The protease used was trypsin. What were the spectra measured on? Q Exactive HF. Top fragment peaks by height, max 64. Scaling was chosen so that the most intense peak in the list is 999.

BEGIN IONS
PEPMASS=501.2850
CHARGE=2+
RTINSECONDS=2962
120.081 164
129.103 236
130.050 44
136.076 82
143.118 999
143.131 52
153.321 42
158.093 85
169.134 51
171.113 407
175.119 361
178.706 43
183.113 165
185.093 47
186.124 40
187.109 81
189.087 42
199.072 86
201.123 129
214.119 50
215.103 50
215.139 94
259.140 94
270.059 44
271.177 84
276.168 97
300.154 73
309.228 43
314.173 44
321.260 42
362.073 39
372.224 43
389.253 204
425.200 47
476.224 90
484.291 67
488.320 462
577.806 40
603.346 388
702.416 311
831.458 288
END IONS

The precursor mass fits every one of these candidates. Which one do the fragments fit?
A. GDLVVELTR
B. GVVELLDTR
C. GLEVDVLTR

Answer: C
b and y ions matched to peaks: 3 for A, 2 for B and 9 for C.

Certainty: 0.99
Peaks accounted for:
  143.118 a2
  488.320 y4
  171.113 b2
  603.346 y5
  175.119 y1
  702.416 y6
  831.458 y7
  389.253 y3
  276.168 y2
  215.139 LT internal
  259.140 y2-NH3
  158.093 y1-NH3
  187.109 VD-CO internal
  300.154 b3
  215.103 VD internal
  314.173 VDV internal
  372.224 y3-NH3